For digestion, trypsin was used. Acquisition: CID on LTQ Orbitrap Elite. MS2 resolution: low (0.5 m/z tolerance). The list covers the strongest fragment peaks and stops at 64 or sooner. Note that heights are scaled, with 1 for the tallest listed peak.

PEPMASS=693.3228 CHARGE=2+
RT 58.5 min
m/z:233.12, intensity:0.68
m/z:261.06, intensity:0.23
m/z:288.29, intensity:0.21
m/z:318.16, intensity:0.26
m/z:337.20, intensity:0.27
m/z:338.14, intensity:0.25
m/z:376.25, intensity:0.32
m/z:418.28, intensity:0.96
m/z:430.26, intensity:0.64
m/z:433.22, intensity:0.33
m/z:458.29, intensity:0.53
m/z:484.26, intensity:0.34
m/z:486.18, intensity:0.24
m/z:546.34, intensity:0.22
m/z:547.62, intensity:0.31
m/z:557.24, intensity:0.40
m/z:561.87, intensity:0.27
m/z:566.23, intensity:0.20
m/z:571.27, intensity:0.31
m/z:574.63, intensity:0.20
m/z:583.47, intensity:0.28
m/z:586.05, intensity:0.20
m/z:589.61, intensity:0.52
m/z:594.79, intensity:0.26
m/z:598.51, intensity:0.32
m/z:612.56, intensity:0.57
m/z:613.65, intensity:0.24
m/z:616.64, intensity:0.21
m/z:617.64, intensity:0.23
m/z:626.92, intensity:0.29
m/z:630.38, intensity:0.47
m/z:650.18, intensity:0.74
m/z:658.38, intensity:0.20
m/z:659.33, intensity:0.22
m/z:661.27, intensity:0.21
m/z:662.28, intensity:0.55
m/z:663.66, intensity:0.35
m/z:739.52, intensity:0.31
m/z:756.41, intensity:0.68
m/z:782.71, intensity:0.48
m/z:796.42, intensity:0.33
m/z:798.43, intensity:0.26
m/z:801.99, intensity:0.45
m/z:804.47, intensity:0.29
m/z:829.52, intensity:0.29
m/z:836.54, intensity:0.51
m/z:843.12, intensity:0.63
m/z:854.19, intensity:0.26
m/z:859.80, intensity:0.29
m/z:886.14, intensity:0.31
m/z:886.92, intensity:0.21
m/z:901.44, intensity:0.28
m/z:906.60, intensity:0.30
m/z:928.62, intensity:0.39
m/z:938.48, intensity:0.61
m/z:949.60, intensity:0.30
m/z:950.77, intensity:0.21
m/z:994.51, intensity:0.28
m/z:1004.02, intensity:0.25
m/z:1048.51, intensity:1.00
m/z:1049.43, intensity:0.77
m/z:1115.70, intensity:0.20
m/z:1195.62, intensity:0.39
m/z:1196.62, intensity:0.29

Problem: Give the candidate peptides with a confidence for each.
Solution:
  (+27.99)-GC(+57.02)PDVQASLPDAK 90%

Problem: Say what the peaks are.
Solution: [(430.26, "y4"), (458.29, "b4"), (557.24, "b5"), (630.38, "y6"), (756.41, "b7"), (829.52, "y8"), (928.62, "y9"), (938.48, "b9-H2O")]